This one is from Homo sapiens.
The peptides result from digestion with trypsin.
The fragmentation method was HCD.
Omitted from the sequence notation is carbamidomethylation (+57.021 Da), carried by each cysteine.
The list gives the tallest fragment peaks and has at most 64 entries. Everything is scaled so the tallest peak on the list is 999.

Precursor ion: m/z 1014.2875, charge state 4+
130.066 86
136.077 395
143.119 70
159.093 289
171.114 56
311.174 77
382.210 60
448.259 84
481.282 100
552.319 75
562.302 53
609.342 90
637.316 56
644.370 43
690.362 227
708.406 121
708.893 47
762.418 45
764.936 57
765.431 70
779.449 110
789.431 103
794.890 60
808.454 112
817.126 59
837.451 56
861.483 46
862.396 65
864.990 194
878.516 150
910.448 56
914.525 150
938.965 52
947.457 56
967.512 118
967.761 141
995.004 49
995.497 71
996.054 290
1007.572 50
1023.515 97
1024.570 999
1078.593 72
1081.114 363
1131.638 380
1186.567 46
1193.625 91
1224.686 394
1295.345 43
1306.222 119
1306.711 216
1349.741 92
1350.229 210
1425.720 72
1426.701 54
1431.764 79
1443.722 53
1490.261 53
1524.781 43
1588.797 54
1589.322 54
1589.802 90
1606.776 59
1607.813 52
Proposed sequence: AVPNVANLVEADYSYWTLGYVISLEGAQKLVGANPFGK
Conf.: firm, 99%
Modified residues: none | Chemical formula: C188H285N45O55 | Mass error: +7.9 ppm | Neutral mass: 4053.121 Da
Fragment annotation: 1024.570: y20++; 136.077: imm(Y); 1224.686: y23++; 1131.638: y22++; 1081.114: y21++; 996.054: y19++; 159.093: imm(W); 690.362: y7; 864.990: y17++; 878.516: b9; 914.525: y18++; 1306.222: y24++; 808.454: y16++; 779.449: b8; 789.431: y8; 481.282: b5; 1349.741: y25++; 1193.625: b12; 609.342: internal PNVANL; 448.259: y4; 311.174: internal VPN; 552.319: b6; 1078.593: b11; 1425.720: b14-H2O; 143.119: a2; 382.210: b4; 1606.776: b15; 764.936: y15++; 171.114: b2; 1426.701: b14-NH3; 1588.797: y29++; 1443.722: b14; 562.302: y5; 1007.572: b10; 861.483: b9-NH3; 762.418: b8-NH3; 1295.345: y36+++